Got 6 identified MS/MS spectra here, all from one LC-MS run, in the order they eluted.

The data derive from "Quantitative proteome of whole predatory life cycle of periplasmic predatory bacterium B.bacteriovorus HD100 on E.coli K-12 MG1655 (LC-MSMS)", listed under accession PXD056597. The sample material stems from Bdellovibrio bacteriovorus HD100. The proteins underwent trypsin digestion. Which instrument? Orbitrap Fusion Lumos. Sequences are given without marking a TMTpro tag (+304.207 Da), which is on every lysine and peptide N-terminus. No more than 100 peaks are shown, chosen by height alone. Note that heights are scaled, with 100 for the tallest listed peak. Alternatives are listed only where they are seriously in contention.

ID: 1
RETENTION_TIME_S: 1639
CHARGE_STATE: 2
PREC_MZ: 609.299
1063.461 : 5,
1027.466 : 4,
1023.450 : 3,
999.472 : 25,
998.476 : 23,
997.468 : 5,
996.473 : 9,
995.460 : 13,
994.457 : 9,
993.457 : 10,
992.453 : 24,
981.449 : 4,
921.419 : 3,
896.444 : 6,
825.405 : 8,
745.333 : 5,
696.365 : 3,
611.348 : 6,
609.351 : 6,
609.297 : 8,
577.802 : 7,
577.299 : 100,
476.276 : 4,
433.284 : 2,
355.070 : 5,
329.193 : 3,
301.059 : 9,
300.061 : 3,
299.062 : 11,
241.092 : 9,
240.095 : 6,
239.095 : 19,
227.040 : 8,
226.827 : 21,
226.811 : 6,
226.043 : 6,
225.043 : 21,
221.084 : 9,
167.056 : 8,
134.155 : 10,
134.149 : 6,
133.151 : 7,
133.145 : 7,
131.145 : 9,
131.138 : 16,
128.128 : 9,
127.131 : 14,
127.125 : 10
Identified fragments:
tag reporter: 127.13
tag reporter: 127.13
tag reporter: 128.13
tag reporter: 131.14
tag reporter: 131.15
tag reporter: 133.15
tag reporter: 133.15
tag reporter: 134.15
tag reporter: 134.16
y3-CH4SO: 329.19
b2: 476.28
precursor-CH4SO++: 577.30
precursor-CH4SO++ isotope: 577.80
precursor++: 609.30
a3: 611.35
b4: 696.37
b5: 825.41
b6: 896.44
Top candidate: GNYGEAM(ox)R (prob. 90%)
Share of listed intensity explained: 45%; Source protein: Uncharacterized protein (Bd3119, Q6MIN4); Observed mass: 1216.583 Da

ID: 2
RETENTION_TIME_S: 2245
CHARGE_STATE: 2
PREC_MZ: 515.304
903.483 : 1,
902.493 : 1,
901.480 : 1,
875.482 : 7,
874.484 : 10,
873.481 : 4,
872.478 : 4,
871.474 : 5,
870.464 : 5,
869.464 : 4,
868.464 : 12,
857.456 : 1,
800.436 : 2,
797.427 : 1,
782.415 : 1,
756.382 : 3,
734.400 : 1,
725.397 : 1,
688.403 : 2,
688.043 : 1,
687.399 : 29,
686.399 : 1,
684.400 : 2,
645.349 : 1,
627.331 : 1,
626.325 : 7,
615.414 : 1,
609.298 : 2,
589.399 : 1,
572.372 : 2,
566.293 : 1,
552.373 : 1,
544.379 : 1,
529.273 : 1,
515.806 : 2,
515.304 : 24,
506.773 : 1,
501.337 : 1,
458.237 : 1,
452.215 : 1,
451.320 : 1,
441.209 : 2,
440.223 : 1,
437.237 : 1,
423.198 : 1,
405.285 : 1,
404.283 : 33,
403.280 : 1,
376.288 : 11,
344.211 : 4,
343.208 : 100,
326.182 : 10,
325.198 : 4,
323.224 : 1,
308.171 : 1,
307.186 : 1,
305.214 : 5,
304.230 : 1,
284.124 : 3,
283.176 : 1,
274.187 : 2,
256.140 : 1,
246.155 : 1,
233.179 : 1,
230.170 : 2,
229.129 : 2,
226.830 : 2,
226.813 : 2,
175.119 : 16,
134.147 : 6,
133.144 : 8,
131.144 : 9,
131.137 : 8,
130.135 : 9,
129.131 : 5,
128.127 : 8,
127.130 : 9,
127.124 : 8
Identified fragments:
tag reporter: 127.12
tag reporter: 127.13
tag reporter: 128.13
tag reporter: 129.13
tag reporter: 130.14
tag reporter: 131.14
tag reporter: 131.14
tag reporter: 133.14
tag reporter: 134.15
y1: 175.12
y2-NH3: 229.13
y2: 246.16
int PAD: 284.12
intact tag: 305.21
y3-H2O: 325.20
y3-NH3: 326.18
y3: 343.21
y3 isotope: 344.21
a1: 376.29
b1: 404.28
b1 isotope: 405.29
y4-H2O: 440.22
y4-NH3: 441.21
int PADPA: 452.22
y4: 458.24
b2: 501.34
precursor++: 515.30
precursor++ isotope: 515.81
y5: 529.27
a3: 544.38
b3: 572.37
y6-NH3: 609.30
y6: 626.33
y6 isotope: 627.33
b4: 687.40
b4 isotope: 688.40
Top candidate: VPADPAR (prob. 98%)
Share of listed intensity explained: 80%; Source protein: Uncharacterized protein (Bd2726, Q6MJP4); Observed mass: 1028.593 Da

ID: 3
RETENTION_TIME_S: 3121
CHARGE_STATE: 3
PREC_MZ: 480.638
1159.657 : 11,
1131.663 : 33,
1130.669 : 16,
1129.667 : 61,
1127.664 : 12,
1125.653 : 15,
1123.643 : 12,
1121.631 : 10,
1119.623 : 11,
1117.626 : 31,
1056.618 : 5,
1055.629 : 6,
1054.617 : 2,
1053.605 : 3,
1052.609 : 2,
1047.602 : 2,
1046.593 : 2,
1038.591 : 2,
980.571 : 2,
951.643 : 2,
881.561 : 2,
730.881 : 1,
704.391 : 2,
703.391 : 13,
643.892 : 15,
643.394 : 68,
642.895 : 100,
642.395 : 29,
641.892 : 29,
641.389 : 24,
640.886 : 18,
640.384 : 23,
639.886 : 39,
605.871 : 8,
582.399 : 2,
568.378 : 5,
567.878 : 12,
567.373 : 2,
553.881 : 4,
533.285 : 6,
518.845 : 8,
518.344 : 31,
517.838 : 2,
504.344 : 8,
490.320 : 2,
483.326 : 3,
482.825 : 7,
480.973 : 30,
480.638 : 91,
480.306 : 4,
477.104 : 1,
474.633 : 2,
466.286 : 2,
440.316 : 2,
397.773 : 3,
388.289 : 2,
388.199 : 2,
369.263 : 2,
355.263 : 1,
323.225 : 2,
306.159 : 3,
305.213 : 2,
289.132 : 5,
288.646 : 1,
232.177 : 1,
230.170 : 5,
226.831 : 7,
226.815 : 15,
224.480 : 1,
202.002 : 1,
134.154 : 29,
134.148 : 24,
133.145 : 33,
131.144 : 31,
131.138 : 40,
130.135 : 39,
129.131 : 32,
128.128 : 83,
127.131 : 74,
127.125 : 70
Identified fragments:
tag reporter: 127.13
tag reporter: 127.13
tag reporter: 128.13
tag reporter: 129.13
tag reporter: 130.14
tag reporter: 131.14
tag reporter: 131.14
tag reporter: 133.15
tag reporter: 134.15
tag reporter: 134.15
y2-NH3: 289.13
intact tag: 305.21
y2: 306.16
b1++: 369.26
y3-NH3: 388.20
b2++: 397.77
precursor-H2O+++: 474.63
precursor+++: 480.64
precursor+++ isotope: 480.97
b4++: 482.83
b4++ isotope: 483.33
b5++: 518.34
b5++ isotope: 518.85
y5: 533.29
b6++: 567.88
b6++ isotope: 568.38
y7: 703.39
y7 isotope: 704.39
Top candidate: KGLGAVMR (prob. 99%)
Share of listed intensity explained: 51%; Source protein: Twitching motility protein (pilT, Q6MGS0); Observed mass: 1438.892 Da

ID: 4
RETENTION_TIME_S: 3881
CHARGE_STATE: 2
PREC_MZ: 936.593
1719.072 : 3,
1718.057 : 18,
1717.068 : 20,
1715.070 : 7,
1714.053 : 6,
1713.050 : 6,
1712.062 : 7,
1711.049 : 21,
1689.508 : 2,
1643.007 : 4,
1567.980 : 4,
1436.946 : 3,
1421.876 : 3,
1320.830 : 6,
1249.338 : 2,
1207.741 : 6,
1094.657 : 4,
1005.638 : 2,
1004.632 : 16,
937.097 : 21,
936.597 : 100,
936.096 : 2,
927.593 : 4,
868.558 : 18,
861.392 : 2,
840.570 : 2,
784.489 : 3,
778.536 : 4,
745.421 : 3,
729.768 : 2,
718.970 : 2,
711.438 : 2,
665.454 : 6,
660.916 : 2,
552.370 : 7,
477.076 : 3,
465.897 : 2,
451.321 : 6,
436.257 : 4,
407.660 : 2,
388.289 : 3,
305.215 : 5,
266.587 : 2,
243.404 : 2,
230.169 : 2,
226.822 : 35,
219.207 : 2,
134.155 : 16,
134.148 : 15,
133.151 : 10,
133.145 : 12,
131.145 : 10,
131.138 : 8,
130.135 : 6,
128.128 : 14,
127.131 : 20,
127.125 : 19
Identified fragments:
tag reporter: 127.13
tag reporter: 127.13
tag reporter: 128.13
tag reporter: 130.14
tag reporter: 131.14
tag reporter: 131.15
tag reporter: 133.15
tag reporter: 133.15
tag reporter: 134.15
tag reporter: 134.16
intact tag: 305.22
b1: 436.26
y1: 451.32
y2: 552.37
b6++: 660.92
y3: 665.45
b7++: 711.44
y7++: 718.97
y4: 778.54
a2: 840.57
b2: 868.56
precursor-H2O++: 927.59
precursor++: 936.60
precursor++ isotope: 937.10
y6: 1004.63
y6 isotope: 1005.64
b4: 1094.66
b5: 1207.74
b6: 1320.83
b7: 1421.88
y7: 1436.95
Top candidate: MKPEILTK (prob. 99%)
Share of listed intensity explained: 68%; Source protein: Short/branched chain specific acyl-CoA dehydrogenase, mitochondrial (Bd1973, Q6MLN4); Observed mass: 1871.171 Da

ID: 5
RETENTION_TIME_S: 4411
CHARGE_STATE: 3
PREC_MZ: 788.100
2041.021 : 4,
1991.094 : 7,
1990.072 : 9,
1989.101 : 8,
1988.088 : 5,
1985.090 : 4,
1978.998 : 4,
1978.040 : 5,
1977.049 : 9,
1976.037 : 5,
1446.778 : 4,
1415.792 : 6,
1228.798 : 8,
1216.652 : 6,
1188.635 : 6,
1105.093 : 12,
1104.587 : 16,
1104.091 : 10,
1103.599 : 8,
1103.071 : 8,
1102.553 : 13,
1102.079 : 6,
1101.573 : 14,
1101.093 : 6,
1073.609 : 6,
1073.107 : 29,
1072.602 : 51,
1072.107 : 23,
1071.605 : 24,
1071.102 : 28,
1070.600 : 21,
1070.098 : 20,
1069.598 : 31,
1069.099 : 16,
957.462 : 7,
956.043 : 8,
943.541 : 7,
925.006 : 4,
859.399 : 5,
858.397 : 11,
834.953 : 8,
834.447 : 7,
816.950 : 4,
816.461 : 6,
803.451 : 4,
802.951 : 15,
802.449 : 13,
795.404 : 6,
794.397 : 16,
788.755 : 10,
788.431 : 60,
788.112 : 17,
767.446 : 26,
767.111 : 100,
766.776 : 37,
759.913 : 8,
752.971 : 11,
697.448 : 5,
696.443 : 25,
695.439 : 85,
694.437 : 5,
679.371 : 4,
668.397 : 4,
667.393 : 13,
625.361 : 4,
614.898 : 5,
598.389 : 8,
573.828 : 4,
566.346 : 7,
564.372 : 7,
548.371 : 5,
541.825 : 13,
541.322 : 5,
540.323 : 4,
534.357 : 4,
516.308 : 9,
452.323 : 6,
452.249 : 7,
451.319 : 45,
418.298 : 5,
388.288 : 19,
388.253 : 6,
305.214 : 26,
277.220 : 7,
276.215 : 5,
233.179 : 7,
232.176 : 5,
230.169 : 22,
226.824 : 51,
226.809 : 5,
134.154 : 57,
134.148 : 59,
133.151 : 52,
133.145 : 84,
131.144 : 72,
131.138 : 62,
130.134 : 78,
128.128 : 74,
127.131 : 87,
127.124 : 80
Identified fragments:
tag reporter: 127.12
tag reporter: 127.13
tag reporter: 128.13
tag reporter: 130.13
tag reporter: 131.14
tag reporter: 131.14
tag reporter: 133.15
tag reporter: 133.15
tag reporter: 134.15
tag reporter: 134.15
intact tag: 305.21
y1: 451.32
b1: 452.25
y1 isotope: 452.32
b3++: 516.31
y2: 566.35
b4++: 573.83
y3: 667.39
y3 isotope: 668.40
y5: 943.54
y7: 1216.65
Top candidate: M(ox)KFDSWYLTDK (prob. 90%)
Share of listed intensity explained: 43%; Source protein: Protein phosphatase (Bd0397, Q6MQR3); Observed mass: 2361.278 Da

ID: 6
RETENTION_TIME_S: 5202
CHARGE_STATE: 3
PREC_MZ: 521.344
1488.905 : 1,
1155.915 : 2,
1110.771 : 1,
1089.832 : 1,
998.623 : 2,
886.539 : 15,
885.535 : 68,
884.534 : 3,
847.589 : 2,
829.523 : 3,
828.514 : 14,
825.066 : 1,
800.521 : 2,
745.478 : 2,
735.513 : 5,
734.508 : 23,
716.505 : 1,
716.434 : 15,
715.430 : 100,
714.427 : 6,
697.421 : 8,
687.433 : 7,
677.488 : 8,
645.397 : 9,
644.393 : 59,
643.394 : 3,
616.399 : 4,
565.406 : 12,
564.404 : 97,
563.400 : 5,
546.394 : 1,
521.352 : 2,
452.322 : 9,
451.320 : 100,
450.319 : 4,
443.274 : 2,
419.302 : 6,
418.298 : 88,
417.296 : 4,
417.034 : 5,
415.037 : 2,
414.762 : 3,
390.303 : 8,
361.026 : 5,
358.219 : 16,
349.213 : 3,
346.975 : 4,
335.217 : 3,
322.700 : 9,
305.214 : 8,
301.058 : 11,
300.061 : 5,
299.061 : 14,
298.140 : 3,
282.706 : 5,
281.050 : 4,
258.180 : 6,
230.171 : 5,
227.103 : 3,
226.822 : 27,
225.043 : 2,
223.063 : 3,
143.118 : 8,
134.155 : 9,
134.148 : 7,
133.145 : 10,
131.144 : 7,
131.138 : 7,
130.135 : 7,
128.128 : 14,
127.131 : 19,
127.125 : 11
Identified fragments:
tag reporter: 127.13
tag reporter: 127.13
tag reporter: 128.13
tag reporter: 130.14
tag reporter: 131.14
tag reporter: 131.14
tag reporter: 133.15
tag reporter: 134.15
tag reporter: 134.16
int PE: 227.10
y2++: 282.71
int PEA: 298.14
intact tag: 305.21
a1: 390.30
b1: 418.30
b1 isotope: 419.30
y1: 451.32
y1 isotope: 452.32
y2-H2O: 546.39
y2: 564.40
y2 isotope: 565.41
a3: 616.40
b3: 644.39
b3 isotope: 645.40
y3: 677.49
a4: 687.43
b4-H2O: 697.42
b4: 715.43
b4 isotope: 716.43
y4: 734.51
y4 isotope: 735.51
a5: 800.52
b5: 828.51
b5 isotope: 829.52
y5: 847.59
b6: 885.54
b6 isotope: 886.54
b7: 998.62
Top candidate: LPEALGILK (prob. 99%)
Share of listed intensity explained: 81%; Source protein: Uncharacterized protein (Bd3119, Q6MIN4); Observed mass: 1561.010 Da